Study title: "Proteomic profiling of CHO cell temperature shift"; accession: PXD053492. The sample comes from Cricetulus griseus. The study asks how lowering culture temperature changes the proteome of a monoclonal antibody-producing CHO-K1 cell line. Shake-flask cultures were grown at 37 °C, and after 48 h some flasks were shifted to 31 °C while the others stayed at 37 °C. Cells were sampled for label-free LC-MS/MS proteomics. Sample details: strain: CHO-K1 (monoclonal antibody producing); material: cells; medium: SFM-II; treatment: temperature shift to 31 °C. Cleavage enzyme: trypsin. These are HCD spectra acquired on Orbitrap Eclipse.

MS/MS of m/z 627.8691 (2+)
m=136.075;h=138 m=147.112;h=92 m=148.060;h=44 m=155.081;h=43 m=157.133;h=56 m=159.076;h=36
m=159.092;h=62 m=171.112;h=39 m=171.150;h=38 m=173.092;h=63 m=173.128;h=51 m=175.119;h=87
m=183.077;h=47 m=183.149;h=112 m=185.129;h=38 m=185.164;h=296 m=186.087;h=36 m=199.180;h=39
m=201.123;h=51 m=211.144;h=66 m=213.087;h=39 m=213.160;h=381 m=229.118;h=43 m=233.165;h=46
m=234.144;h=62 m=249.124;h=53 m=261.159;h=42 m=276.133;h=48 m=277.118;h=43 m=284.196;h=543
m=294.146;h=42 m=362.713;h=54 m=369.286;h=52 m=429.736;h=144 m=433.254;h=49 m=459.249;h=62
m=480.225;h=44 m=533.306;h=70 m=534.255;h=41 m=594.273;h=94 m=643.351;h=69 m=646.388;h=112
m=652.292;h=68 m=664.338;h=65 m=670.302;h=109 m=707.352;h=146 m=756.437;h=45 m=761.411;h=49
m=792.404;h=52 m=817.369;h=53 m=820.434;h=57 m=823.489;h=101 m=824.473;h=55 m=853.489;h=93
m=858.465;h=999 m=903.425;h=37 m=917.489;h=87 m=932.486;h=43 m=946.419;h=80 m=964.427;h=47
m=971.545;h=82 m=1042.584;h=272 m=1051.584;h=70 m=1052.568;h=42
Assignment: LVALPDITSVAR 99%
PTMs: none; Error: -8.5 ppm; Matched intensity: 58%; Cleavages seen: 8 of 11; Neutral mass: 1253.724 Da
Assignments:
y1 +R 175.12
y5 533.31
y6 +I 646.39
y7 +D 761.41
y8 +P 858.47
y8++ 429.74
y9 +L 971.55
y10 +A 1042.58
b2 +LV 213.16
b3 +A 284.20
b8 823.49
a2 185.16
internal AL-CO 157.13
internal VA 171.11
internal LP-CO 183.15
internal AL 185.13
internal DI-CO 201.12
internal LP 211.14
internal PD 213.09
internal DI 229.12